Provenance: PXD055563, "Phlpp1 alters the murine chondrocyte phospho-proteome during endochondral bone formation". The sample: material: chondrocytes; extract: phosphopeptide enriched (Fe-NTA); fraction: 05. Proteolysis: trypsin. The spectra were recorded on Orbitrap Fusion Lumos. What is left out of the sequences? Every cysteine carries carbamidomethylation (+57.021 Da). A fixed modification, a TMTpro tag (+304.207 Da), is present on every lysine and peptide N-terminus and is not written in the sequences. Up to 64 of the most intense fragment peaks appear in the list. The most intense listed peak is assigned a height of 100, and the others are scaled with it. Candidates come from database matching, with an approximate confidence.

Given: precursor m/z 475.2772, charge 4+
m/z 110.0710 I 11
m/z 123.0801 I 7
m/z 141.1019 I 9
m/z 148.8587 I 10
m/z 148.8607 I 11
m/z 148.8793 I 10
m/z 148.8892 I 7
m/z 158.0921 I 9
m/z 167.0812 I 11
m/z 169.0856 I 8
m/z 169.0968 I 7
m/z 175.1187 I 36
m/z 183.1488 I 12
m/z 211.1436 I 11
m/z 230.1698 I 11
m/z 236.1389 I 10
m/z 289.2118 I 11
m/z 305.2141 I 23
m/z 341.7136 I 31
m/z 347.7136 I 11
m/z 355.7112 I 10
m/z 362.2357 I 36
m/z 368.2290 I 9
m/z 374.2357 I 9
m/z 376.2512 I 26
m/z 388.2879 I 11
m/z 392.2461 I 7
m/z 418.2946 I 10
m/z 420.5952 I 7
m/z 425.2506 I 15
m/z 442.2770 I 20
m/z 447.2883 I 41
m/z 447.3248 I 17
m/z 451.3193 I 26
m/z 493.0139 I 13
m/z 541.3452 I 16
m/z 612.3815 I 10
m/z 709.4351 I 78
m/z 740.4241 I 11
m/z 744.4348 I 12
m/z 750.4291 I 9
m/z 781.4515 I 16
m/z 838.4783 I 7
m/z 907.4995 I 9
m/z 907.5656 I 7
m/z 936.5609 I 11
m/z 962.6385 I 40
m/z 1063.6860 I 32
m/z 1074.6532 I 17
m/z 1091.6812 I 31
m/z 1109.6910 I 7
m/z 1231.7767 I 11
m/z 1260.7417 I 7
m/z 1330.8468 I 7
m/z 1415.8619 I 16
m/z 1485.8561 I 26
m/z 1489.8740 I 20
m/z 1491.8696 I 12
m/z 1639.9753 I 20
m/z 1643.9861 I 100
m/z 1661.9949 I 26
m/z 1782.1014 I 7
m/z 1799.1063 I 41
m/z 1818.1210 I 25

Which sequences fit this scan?
  RKS(+79.97)EPAVGPLR, very strong

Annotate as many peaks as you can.
175.1187 -> y1; 442.2770 -> y4; 541.3452 -> y5; 612.3815 -> y6; 709.4351 -> y7; 838.4783 -> y8; 158.0921 -> y1-NH3; 368.2290 -> y3-NH3; 425.2506 -> y4-NH3; 907.4995 -> y9-H3PO4; 962.6385 -> b3-H3PO4; 1091.6812 -> b4-H3PO4; 1415.8619 -> b8-H3PO4; 305.2141 -> intact tag